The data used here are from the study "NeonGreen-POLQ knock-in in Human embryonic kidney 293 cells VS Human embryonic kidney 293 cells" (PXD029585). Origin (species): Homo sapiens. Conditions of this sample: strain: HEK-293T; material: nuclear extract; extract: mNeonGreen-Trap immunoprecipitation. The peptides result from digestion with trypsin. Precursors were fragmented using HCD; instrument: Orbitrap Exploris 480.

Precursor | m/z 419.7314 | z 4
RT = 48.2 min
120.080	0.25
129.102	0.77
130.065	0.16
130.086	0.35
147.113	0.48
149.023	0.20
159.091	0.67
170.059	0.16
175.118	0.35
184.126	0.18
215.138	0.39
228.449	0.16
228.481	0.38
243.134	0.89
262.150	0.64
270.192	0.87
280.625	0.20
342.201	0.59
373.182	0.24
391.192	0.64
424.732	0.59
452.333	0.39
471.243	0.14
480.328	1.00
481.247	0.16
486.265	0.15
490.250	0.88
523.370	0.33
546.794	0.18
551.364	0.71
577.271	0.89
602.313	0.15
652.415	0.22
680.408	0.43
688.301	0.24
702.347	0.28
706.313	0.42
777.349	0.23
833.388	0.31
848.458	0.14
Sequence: IEVIEIMTDRGSGKK
Posterior probability: 0.90
Modifications: none | Monoisotopic mass: 1674.8975 Da | Error: -0.6 ppm | Matched intensity: 36% | Order not fixed by the main ion series: I1-E2, I4-E5, T8-K14
Peak identities:
120.080	0.25 ?
129.102	0.77 y(1)-H2O
130.065	0.16 ?
130.086	0.35 y(1)-NH3
147.113	0.48 y(1)
149.023	0.20 ?
159.091	0.67 ?
170.059	0.16 ?
175.118	0.35 ?
184.126	0.18 ?
215.138	0.39 a(2)
228.449	0.16 ?
228.481	0.38 ?
243.134	0.89 b(2)
262.150	0.64 ?
270.192	0.87 ?
280.625	0.20 ?
342.201	0.59 b(3)
373.182	0.24 internal TDR
391.192	0.64 ?
424.732	0.59 y(8) 2+
452.333	0.39 ?
471.243	0.14 internal EVIE
480.328	1.00 ?
481.247	0.16 y(9)-H2O 2+
486.265	0.15 ?
490.250	0.88 y(9) 2+
523.370	0.33 ?
546.794	0.18 y(10) 2+
551.364	0.71 ?
577.271	0.89 ?
602.313	0.15 y(11)-H2O 2+
652.415	0.22 ?
680.408	0.43 ?
688.301	0.24 ?
702.347	0.28 ?
706.313	0.42 ?
777.349	0.23 ?
833.388	0.31 ?
848.458	0.14 y(8)